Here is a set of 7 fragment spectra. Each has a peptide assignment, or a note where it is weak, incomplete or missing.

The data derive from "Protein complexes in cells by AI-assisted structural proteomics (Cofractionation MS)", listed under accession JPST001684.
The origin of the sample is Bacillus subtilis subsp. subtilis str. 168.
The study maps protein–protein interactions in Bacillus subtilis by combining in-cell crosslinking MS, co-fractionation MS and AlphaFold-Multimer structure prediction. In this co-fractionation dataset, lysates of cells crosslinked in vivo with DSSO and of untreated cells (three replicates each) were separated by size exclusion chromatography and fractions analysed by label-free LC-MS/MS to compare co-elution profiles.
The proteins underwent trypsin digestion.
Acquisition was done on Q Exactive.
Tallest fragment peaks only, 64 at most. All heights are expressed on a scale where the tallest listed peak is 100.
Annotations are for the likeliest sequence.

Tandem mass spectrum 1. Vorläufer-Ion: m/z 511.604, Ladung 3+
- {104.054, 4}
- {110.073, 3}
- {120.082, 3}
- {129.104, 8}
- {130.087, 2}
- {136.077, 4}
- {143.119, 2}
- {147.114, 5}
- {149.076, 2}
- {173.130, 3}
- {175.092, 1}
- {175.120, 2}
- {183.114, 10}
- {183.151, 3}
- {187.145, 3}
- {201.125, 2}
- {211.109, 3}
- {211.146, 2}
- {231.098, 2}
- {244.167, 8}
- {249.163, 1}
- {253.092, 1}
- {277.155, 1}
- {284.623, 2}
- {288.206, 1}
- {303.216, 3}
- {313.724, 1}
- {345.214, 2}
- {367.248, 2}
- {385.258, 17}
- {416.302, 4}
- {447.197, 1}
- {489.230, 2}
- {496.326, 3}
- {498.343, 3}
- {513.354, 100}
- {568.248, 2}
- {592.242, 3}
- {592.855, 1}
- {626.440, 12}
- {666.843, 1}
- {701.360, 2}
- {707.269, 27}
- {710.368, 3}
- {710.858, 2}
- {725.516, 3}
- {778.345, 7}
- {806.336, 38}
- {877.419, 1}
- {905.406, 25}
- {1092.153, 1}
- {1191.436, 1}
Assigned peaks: [(104.054, "Imm-M"), (129.104, "y(1)-H2O"), (130.087, "y(1)-NH3"), (147.114, "y(1)"), (173.130, "a(2)"), (183.114, "b(2)-H2O"), (201.125, "b(2)"), (244.167, "y(2)"), (345.214, "y(3)"), (666.843, "y(11)(2+)"), (701.360, "y(12)-H2O(2+)"), (710.368, "y(12)(2+)")]
Call: ISLSMRELEETPK
P(correct): 0.85
Also possible: -
Formula: C65H113N17O23S; Calculated mass: 1531.7916 Da; Cleavages seen: 5 of 12; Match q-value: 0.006; Protein match: Small ribosomal subunit protein bS1 homolog (ypfD, P38494); Protein positions: 337-349

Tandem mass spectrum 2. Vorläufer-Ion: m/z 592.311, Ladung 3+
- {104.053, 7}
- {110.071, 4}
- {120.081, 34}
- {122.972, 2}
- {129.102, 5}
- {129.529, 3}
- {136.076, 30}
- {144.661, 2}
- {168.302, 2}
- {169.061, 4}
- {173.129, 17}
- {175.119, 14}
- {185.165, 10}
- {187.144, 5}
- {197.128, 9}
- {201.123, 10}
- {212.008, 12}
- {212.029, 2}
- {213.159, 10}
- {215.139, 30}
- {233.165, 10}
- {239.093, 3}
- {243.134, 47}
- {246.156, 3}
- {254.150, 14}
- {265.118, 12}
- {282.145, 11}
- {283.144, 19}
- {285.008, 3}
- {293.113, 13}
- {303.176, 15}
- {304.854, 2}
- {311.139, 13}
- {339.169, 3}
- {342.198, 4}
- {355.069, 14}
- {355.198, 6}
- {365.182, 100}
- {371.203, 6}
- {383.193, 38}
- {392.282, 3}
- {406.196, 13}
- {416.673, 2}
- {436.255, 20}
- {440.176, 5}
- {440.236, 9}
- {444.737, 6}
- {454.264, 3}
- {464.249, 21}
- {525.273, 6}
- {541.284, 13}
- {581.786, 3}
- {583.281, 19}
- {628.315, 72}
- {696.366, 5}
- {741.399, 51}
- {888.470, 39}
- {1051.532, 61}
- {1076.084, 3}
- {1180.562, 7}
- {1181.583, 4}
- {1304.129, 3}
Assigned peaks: none made
Call: no reliable match

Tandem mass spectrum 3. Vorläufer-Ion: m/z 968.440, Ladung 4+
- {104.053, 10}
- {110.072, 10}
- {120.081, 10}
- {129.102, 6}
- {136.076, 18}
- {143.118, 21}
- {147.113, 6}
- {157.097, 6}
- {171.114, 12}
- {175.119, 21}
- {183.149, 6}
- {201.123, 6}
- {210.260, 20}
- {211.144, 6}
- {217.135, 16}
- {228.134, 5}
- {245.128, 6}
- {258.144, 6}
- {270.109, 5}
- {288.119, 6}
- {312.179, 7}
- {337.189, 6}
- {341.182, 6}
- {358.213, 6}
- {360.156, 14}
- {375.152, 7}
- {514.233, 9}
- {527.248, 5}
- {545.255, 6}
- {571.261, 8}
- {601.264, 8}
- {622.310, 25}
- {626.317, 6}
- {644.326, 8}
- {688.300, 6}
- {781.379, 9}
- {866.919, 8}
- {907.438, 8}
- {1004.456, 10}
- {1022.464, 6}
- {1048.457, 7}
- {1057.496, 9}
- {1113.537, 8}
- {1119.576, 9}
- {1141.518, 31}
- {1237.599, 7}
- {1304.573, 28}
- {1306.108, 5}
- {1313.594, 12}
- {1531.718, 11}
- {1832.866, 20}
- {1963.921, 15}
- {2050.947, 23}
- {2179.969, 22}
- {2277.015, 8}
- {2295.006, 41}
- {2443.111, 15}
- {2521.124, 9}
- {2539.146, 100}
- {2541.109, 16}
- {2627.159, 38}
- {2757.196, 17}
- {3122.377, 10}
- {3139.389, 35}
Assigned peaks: none made
Call: none found

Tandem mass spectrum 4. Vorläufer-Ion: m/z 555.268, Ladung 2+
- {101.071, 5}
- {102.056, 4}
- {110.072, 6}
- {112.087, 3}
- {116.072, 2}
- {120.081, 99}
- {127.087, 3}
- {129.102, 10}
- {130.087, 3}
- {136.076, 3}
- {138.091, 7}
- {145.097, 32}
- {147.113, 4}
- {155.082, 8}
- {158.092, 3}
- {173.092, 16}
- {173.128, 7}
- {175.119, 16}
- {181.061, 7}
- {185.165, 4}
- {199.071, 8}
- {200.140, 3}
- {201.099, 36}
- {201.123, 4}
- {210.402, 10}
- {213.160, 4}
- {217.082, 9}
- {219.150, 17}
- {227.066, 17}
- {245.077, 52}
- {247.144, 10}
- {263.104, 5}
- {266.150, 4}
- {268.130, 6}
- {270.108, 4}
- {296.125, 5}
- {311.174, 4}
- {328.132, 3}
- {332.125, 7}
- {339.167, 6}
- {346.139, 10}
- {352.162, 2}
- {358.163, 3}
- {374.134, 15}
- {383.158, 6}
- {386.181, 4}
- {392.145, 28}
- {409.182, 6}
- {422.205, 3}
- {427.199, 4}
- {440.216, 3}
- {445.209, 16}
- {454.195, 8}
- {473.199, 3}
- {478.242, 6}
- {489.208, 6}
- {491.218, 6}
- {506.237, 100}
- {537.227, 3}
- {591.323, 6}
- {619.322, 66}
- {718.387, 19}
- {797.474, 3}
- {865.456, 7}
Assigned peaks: none made
Call: no reliable match

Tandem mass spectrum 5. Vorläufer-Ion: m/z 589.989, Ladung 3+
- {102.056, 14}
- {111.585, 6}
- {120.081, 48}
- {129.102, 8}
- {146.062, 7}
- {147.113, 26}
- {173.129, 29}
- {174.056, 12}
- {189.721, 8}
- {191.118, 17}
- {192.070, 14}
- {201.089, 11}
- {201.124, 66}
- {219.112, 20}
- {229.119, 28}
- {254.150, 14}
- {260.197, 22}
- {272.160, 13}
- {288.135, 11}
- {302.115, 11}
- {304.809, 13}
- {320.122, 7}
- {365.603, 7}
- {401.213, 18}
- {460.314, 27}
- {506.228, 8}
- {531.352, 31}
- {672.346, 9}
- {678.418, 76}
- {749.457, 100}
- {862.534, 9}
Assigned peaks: none made
Call: no peptide assigned

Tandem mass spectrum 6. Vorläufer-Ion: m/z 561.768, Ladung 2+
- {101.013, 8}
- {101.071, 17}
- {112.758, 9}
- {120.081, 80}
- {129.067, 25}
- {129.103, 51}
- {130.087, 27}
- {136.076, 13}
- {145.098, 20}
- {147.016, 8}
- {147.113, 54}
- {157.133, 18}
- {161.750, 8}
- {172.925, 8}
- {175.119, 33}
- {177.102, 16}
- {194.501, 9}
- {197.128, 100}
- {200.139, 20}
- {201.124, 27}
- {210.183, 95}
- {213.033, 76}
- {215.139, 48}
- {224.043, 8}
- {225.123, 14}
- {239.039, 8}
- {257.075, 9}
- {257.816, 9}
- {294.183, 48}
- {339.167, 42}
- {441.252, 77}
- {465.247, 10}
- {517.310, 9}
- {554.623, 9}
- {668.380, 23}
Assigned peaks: none made
Call: no confident match

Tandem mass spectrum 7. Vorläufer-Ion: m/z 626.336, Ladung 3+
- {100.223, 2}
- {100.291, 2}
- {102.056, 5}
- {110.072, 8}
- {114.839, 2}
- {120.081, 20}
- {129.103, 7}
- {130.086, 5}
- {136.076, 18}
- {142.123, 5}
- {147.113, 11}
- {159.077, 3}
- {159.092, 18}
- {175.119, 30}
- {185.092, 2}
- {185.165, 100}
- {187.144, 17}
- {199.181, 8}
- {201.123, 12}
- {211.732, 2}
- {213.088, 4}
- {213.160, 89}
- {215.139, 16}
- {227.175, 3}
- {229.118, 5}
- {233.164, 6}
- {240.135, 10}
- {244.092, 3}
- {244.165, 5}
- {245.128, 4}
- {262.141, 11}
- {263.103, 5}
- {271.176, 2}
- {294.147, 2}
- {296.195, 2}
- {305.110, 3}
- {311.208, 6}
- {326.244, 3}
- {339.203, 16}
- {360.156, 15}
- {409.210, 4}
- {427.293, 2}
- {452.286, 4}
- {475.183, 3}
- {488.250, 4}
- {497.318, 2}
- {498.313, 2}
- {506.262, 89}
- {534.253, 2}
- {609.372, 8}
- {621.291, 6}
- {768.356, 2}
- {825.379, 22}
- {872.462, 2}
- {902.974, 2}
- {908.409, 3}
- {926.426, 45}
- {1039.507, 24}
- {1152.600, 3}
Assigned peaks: none made
Call: unassigned